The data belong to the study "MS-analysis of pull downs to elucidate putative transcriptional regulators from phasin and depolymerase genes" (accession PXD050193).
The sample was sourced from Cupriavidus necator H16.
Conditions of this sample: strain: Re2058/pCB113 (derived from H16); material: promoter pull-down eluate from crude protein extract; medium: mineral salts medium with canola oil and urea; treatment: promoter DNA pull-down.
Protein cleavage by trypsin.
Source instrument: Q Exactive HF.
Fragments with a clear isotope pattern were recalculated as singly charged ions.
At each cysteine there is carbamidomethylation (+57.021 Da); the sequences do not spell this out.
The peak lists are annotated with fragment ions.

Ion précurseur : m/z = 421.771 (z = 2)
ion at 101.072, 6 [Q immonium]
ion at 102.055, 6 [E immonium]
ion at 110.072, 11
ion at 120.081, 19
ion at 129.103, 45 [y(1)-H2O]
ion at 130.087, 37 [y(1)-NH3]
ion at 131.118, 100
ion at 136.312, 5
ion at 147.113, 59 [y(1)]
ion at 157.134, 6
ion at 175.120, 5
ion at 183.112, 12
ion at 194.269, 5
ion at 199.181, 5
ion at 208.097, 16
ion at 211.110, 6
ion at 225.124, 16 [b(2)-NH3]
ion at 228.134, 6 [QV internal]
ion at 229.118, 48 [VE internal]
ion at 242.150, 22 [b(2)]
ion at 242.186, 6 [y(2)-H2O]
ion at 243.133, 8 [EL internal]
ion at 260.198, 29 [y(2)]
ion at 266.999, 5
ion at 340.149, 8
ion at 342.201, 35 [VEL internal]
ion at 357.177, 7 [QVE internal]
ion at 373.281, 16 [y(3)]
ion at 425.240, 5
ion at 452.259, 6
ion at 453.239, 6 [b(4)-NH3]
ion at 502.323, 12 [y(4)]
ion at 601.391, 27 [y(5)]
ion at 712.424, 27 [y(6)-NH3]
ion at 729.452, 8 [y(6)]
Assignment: LQVELLK
Estimated confidence: firm
Runners-up: none close
Mods: none
Formula: C39H71N9O11
Theoretical neutral mass: 841.5273 Da
Explained intensity: 67%
Bond coverage: 6 of 6
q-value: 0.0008
Order taken from the database: none